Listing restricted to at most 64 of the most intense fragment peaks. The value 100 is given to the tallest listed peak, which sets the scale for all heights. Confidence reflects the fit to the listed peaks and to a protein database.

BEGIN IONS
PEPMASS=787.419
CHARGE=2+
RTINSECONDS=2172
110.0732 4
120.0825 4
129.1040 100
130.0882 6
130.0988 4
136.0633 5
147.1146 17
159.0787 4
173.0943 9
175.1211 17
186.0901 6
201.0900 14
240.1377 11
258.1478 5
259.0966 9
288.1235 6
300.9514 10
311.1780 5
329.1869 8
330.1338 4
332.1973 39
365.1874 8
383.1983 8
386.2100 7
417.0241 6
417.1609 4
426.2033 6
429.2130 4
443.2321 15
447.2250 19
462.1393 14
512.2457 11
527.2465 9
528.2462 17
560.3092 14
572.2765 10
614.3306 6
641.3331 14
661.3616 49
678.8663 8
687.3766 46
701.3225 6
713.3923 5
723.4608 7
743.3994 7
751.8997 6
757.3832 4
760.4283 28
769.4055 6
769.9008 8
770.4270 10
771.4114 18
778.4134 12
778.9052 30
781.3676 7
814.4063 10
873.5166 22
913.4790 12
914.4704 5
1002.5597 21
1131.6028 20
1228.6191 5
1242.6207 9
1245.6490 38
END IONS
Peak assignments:
| m/z | ion |
|---|---|
| 129.1040 | y1-18 |
| 661.3616 | y6 |
| 687.3766 | y12^2+ |
| 332.1973 | y3 |
| 1245.6490 | y11 |
| 778.9052 | precursor-17^2+ |
| 760.4283 | y7 |
| 873.5166 | y8 |
| 1002.5597 | y9 |
| 1131.6028 | y10 |
| 447.2250 | y4 |
| 147.1146 | y1 |
| 443.2321 | b4 |
| 560.3092 | y5 |
| 201.0900 | b2 |
| 641.3331 | b12-18^2+ |
| 778.4134 | precursor-18^2+ |
| 913.4790 | b8 |
| 572.2765 | b5 |
| 814.4063 | b7 |
| 259.0966 | internal-EE |
| 173.0943 | a2 |
| 678.8663 | y12-17^2+ |
| 329.1869 | b3 |
| 743.3994 | y7-17 |
| 751.8997 | y13^2+ |
| 426.2033 | b4-17 |
| 701.3225 | b6 |
| 186.0901 | internal-GQ |
| 130.0882 | y1-17 |
| 1228.6191 | y11-17 |
| 258.1478 | y2-17 |
| 311.1780 | b3-18 |
| 429.2130 | y4-18 |
Rank 1: AEKNEELVTLDGQK, probability 99%
Elemental formula: C66H112N18O26; Calculated monoisotopic mass: 1572.7995 Da; Explained intensity: 72%; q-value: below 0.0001; Observed mass: 1572.823 Da

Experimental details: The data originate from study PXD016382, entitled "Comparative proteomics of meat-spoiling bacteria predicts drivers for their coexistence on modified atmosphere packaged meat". Recorded for this sample: material: bacterial cells; medium: meat simulation medium; time: exponential growth phase. The protease used was trypsin. Peptides were fragmented with HCD and the spectra were recorded on Q Exactive HF-X.